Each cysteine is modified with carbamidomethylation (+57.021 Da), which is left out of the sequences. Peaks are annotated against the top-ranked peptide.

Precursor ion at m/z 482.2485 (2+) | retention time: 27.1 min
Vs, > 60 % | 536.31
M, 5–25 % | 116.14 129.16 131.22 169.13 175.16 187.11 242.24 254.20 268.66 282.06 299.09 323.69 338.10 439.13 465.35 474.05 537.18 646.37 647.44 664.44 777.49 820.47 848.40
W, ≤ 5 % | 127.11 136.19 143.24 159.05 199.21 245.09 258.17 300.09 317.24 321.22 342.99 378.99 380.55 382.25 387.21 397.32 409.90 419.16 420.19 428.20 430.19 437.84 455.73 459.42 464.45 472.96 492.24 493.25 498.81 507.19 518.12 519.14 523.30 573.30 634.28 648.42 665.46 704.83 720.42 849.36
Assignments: 136.19 Imm-Y, 159.05 a2, 169.13 b2-18, 175.16 y1, 187.11 b2, 282.06 b3-18, 321.22 y2-17, 323.69 y5-18^2, 338.10 y2, 428.20 b4, 439.13 y3, 507.19 b5-18, 536.31 y4, 537.18 y4+i, 646.37 y5-18, 647.44 y5-17, 648.42 y5-17+i, 664.44 y5, 665.46 y5+i, 777.49 y6
Match: EGLQPTYR
P(correct): 99%
Alternative assignments: none found
Molecular formula: C42H66N12O14
Precursor mass error: +0.3 ppm
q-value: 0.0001
From protein: GDP-mannose 3,5-epimerase (gme, A0A1S1P616)
Location: 303-310
Measured neutral mass: 962.482 Da

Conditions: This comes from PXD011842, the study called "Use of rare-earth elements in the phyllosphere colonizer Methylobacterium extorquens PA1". Organism: Methylorubrum extorquens PA1. Conditions of this sample: strain: PA1; material: bacterial cells; setting: in planta (Arabidopsis thaliana phyllosphere). Enzyme used for proteolysis: trypsin. The spectra come from Orbitrap Fusion, and fragmentation was by HCD. The fragment scans are low resolution (about ±0.5 m/z).